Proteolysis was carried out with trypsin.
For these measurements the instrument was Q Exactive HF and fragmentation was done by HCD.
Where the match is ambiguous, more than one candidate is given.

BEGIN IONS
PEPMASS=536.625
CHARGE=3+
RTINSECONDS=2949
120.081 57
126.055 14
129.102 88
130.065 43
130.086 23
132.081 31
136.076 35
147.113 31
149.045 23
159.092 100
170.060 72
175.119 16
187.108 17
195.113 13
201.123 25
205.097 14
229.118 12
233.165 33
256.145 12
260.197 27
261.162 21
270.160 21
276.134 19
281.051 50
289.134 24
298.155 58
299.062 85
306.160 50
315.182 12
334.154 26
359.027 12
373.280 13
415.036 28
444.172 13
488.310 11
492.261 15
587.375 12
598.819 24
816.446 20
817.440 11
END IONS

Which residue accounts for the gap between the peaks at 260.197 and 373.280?
A residue mass of 113.084, that of leucine or isoleucine (L/I), matches the observed gap of 113.083.

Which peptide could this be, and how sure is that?
* WKPPPWNDVDILK: confident, 99%

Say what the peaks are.
159.092 is immonium W | 129.102 is y1-H2O | 298.155 is b2-NH3 | 147.113 is y1 | 260.197 is y2 | 598.819 is y10^2 | 130.086 is y1-NH3 | 816.446 is y7 | 492.261 is b4-NH3 | 373.280 is y3 | 444.172 is int. NDVD | 315.182 is b2 | 587.375 is y5 | 488.310 is y4

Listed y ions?
y1, y2, y3, y4, y5, y7 and y10.

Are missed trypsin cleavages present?
Missed sites: 0.

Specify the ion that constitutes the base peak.
At m/z 159.092: immonium W, corresponding to the immonium ion of tryptophan.